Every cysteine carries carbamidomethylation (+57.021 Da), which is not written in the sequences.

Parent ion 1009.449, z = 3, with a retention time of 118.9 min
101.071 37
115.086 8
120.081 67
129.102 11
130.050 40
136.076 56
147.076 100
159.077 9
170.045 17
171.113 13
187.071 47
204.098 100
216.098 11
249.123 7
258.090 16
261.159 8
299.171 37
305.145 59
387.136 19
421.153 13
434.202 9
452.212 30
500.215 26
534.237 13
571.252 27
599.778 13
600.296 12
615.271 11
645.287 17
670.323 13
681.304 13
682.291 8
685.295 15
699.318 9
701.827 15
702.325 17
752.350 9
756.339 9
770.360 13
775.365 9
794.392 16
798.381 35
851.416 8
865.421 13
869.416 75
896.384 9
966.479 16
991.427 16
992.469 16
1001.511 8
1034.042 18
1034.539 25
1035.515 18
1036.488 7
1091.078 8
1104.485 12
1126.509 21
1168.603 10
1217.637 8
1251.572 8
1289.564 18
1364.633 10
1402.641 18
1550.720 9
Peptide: VAQPCEIAPCYLFLATCQDSSYFTGQ, probability 0.99
Mods: only the fixed ones; Theoretical neutral mass: 3025.3296 Da; Matched intensity: 70%; Observed mass: 3025.325 Da; Termini: one end was not made by the enzyme
Annotated peaks:
101.071 37 immonium Q
115.086 8 ?
120.081 67 immonium F
129.102 11 ?
130.050 40 y1-NH3
136.076 56 immonium Y
147.076 100 y1
159.077 9 TG internal
170.045 17 ?
171.113 13 b2
187.071 47 y2-NH3
204.098 100 y2
216.098 11 ?
249.123 7 FT internal
258.090 16 PC internal
261.159 8 LF internal
299.171 37 b3
305.145 59 y3
387.136 19 PCE internal
421.153 13 PCY internal
434.202 9 y4-H2O
452.212 30 y4
500.215 26 PCEI internal
534.237 13 PCYL internal
571.252 27 PCEIA internal
599.778 13 ?
600.296 12 ?
615.271 11 y5
645.287 17 ?
670.323 13 ?
681.304 13 PCYLF internal
682.291 8 ?
685.295 15 b6
699.318 9 ?
701.827 15 ?
702.325 17 ?
752.350 9 ?
756.339 9 ?
770.360 13 ?
775.365 9 ?
794.392 16 PCYLFL internal
798.381 35 b7
851.416 8 ?
865.421 13 ?
869.416 75 b8
896.384 9 ?
966.479 16 ?
991.427 16 ?
992.469 16 ?
1001.511 8 ?
1034.042 18 ?
1034.539 25 ?
1035.515 18 ?
1036.488 7 ?
1091.078 8 ?
1104.485 12 ?
1126.509 21 b10
1168.603 10 ?
1217.637 8 ?
1251.572 8 ?
1289.564 18 b11
1364.633 10 ?
1402.641 18 b12
1550.720 9 ?

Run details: The sample: material: tempeh; extract: SDS lysate, S-Trap tryptic peptides. Digested with trypsin. The peptide ions were fragmented by HCD; the mass spectrometer was Orbitrap Exploris 480.